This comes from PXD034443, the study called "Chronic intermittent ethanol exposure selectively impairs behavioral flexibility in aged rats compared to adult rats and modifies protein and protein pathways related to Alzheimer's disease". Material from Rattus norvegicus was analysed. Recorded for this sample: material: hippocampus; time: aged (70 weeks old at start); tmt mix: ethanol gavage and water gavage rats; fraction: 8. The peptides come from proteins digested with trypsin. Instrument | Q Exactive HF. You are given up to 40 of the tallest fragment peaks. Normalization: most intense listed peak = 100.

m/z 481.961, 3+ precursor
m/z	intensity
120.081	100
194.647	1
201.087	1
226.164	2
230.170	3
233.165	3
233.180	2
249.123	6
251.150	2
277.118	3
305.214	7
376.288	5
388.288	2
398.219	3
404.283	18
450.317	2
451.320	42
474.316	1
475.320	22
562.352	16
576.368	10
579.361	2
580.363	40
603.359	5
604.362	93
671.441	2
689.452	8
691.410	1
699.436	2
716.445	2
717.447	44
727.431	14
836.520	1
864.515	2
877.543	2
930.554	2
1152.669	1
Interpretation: (tmtpro)-VAELFEK(tmtpro)
Conf.: 0.99
Modifications: a TMTpro tag on the N-terminus and a TMTpro tag on K7; Matched intensity: 92%; Cleavages seen: 6 of 6; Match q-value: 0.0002; Neutral mass: 1442.861 Da
Explained peaks: 451.320: y1, 226.164: y1^2, 580.363: y2, 727.431: y3, 404.283: b1, 475.320: b2, 604.362: b3, 717.447: b4, 864.515: b5, 562.352: y2-H2O, 699.436: b4-H2O, 376.288: a1, 576.368: a3, 689.452: a4, 836.520: a5, 201.087: AE internal, 249.123: FE-CO internal, 277.118: FE internal, 120.081: imm(F), 305.214: intact tag